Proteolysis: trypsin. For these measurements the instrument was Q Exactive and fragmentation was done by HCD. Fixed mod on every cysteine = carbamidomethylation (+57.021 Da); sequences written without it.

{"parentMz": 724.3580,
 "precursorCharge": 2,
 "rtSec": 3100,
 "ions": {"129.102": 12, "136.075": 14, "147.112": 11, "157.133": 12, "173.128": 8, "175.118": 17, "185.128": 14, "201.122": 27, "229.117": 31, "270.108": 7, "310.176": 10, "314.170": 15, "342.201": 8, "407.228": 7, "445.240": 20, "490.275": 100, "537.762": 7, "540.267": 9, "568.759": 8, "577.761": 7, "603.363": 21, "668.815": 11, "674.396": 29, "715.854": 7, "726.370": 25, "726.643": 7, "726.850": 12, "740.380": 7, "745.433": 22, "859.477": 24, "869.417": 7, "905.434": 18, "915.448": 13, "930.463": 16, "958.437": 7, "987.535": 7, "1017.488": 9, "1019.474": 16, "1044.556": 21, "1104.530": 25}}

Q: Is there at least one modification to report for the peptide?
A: No, none to report.

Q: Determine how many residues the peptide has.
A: Residues: 14.

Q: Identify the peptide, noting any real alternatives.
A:
1. VGSCGQNAALPAFR: almost certain, 99%

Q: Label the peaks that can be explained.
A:
129.102 → a2
157.133 → int(AL-CO)
175.118 → y1
185.128 → int(AL)
490.275 → y4
603.363 → y5
674.396 → y6
745.433 → y7
859.477 → y8
958.437 → b10
987.535 → y9
1044.556 → y10

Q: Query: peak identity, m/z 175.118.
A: What appears at m/z 175.118 is y1, namely the last residue (R), charge 1+.

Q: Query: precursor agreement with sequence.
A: Using the theoretical m/z of 724.3592, one obtains an error of -1.6 ppm.

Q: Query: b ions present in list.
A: b10.